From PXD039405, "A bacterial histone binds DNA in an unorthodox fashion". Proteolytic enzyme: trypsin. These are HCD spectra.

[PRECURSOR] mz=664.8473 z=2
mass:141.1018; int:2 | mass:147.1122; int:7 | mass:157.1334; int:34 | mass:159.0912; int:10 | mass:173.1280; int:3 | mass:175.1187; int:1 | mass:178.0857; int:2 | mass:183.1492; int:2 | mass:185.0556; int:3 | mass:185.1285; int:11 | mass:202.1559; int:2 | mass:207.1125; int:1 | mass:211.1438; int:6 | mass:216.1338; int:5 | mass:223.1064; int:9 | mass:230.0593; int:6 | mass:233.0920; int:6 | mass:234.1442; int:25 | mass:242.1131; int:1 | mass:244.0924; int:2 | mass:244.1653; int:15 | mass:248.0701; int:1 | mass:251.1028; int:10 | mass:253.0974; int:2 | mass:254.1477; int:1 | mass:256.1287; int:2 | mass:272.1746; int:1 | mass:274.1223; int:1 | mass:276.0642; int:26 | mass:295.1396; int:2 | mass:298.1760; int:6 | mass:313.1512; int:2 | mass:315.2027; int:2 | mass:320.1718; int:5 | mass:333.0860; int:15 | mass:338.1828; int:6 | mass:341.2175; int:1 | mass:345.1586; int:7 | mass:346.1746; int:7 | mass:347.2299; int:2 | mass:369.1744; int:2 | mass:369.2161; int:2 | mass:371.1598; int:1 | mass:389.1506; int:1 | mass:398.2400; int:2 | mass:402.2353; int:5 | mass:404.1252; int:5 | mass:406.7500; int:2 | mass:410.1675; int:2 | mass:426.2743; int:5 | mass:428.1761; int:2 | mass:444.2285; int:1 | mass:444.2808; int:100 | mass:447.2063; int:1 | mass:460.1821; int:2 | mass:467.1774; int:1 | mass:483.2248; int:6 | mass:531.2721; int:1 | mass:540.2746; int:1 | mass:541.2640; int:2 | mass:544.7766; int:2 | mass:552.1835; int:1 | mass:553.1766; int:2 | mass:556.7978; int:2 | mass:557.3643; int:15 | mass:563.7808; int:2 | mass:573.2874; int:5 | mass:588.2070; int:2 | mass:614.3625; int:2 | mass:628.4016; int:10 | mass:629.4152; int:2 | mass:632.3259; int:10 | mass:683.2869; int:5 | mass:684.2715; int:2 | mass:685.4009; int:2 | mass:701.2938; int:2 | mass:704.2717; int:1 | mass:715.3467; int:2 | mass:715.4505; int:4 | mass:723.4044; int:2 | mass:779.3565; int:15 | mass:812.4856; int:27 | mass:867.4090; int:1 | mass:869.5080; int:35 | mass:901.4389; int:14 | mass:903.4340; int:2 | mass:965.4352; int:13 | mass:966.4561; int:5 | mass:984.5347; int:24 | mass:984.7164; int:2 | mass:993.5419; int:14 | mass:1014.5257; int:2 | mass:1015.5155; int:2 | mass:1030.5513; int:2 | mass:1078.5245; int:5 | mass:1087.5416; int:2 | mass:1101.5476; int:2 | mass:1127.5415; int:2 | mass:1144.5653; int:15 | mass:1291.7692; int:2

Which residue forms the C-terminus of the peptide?
Lysine (K)

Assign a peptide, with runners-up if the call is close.
ALC[+57.0215]DGPSALPLSK, confident

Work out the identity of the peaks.
| m/z | ion |
|---|---|
| 444.2808 | y4 |
| 869.5080 | y9 |
| 157.1334 | a2 |
| 812.4856 | y8 |
| 276.0642 | internal-C[+57.0215]D |
| 234.1442 | y2 |
| 984.5347 | y10 |
| 333.0860 | internal-C[+57.0215]DG |
| 1144.5653 | y11 |
| 557.3643 | y5 |
| 185.1285 | b2 |
| 628.4016 | y6 |
| 147.1122 | y1 |
| 345.1586 | b3 |
| 298.1760 | internal-PLS |
| 211.1438 | internal-LP |
| 216.1338 | y2-H2O |
| 683.2869 | b7-H2O |
| 426.2743 | y4-H2O |
| 406.7500 | y8^2+ |
| 563.7808 | y11-H2O^2+ |
| 347.2299 | y3 |
| 313.1512 | internal-GPSA |
| 183.1492 | internal-LP-CO |
| 701.2938 | b7 |
| 460.1821 | b4 |
| 256.1287 | internal-PSA |
| 1127.5415 | y11-NH3 |
| 274.1223 | internal-LC[+57.0215] |
| 867.4090 | b9-H2O |
| 389.1506 | internal-LC[+57.0215]D |
| 248.0701 | internal-C[+57.0215]D-CO |
| 242.1131 | internal-GPS |

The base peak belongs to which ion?
It is y4 at m/z 444.2808: the last 4 residues (PLSK), charge 1+.

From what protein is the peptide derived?
2-dehydro-3-deoxyphosphooctonate aldolase (kdsA, P61653, Bdellovibrio bacteriovorus), residues 251 to 263.

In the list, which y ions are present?
y1, y2, y3, y4, y5, y6, y8, y9, y10 and y11.